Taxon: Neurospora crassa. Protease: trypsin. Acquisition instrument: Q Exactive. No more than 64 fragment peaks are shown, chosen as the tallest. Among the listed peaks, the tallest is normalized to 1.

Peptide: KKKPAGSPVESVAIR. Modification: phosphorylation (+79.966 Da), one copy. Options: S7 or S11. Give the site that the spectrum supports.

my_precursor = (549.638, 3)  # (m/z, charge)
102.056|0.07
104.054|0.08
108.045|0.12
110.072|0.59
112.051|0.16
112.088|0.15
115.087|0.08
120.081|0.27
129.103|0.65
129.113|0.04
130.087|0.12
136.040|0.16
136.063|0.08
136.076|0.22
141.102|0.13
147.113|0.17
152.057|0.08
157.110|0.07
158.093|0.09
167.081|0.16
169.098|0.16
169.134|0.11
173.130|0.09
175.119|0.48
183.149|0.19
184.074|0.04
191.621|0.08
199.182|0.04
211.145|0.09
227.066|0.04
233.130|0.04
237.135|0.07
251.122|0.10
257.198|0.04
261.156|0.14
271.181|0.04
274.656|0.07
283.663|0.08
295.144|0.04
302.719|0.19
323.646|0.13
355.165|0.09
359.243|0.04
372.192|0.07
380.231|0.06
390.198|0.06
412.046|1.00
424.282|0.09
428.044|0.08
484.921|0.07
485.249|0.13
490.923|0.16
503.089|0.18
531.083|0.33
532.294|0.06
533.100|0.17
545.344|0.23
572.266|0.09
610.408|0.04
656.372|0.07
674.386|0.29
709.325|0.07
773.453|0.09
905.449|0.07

Site assignment: S7 (KKKPAGS[Phospho]PVESVAIR). The ions y_5 at 545.344, y_6 at 674.386 and y_7 at 773.453 fit S7 and not S11.

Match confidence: 99%
Annotated peaks:
  175.119 y_1
  359.243 y_3
  545.344 y_5
  674.386 y_6
  773.453 y_7
  257.198 b_2
  129.103 b_2²⁺
  610.408 b_6
  157.110 y_1-H2O
  158.093 y_1-NH3
  271.181 y_2-NH3
  656.372 y_6-H2O
  102.056 Imm-E
  112.088 Imm-R-NH3
  129.113 Imm-R